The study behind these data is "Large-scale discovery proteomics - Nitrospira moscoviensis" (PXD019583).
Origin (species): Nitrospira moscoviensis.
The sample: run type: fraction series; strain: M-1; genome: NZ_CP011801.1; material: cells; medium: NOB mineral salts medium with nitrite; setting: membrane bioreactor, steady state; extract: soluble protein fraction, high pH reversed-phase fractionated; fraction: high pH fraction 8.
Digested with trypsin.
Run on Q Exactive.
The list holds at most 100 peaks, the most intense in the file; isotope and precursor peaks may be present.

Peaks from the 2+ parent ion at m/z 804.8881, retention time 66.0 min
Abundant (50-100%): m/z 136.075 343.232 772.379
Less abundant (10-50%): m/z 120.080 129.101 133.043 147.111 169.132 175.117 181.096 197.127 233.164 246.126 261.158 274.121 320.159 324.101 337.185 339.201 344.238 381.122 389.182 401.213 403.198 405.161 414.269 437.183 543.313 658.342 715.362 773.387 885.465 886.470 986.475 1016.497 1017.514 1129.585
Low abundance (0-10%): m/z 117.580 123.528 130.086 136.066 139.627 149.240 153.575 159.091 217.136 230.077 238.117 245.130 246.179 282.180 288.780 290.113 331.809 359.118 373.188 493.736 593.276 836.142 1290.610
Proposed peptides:
* VGYC(cam)LMIGGDEAPVK (almost certain)
Calculated monoisotopic mass: 1607.7688 Da; Backbone bonds with an ion: 12 of 14; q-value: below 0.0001; Protein match: 6-phosphogluconate dehydrogenase (Decarboxylating) (gnd, A0A0K2GAZ1); Protein positions: 129-143; Neutral mass: 1607.762 Da
Fragment ions: 147.111 y1 | 246.179 y2 | 343.232 y3 | 414.269 y4 | 543.313 y5 | 658.342 y6 | 715.362 y7 | 772.379 y8 | 885.465 y9 | 1016.497 y10 | 1129.585 y11 | 320.159 b3 | 593.276 b5 | 130.086 y1-NH3 | 129.101 a2 | 169.132 int. PV-CO | 197.127 int. PV | 217.136 int. LM-CO | 230.077 int. GGD | 245.130 int. LM | 246.126 int. C(cam)L-CO | 274.121 int. C(cam)L | 324.101 int. YC(cam) | 359.118 int. GGDE | 381.122 int. GYC(cam) | 405.161 int. C(cam)LM | 437.183 int. YC(cam)L | 133.043 Imm-C(cam) | 136.075 Imm-Y | 344.238 y3 13C | 773.387 y8 13C | 886.470 y9 13C